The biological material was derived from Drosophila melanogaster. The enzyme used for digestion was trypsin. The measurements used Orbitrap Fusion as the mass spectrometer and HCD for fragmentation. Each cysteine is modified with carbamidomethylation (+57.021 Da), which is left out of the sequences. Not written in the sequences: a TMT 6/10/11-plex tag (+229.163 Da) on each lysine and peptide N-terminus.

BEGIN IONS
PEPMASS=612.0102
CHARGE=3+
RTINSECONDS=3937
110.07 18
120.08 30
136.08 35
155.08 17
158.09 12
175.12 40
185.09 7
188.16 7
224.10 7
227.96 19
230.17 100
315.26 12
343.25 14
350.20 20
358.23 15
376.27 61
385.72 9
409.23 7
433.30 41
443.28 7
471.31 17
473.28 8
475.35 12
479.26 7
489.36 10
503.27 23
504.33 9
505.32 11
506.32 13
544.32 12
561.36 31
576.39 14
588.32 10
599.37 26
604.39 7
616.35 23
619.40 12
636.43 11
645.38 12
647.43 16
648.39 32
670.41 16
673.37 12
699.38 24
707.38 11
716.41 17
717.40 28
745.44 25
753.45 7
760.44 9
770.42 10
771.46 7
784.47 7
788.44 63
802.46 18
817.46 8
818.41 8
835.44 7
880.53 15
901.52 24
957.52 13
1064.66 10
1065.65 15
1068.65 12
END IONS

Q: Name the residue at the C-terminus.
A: K = lysine.

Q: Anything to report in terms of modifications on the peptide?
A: Modifications to report: none.

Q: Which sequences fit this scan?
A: SGELTAIMGPSGAGK (prob. 0.99)

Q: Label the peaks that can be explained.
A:
whole tag 230.17
y1 376.27
y2 433.30
b3 503.27
y3 504.33
y4 561.36
b4 616.35
y5 648.39
b5-H2O 699.38
b5 717.40
y6 745.44
a6 760.44
b6-H2O 770.42
b6 788.44
y7 802.46
b7 901.52

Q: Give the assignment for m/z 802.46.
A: At m/z 802.46 the ion is y7, which denotes the last 7 residues (GPSGAGK), charge 1+.

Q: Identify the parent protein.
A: SD03967p (ABCG1, Q8T9E6), residues 140 to 154; the same sequence is also encoded elsewhere (other genes: 5).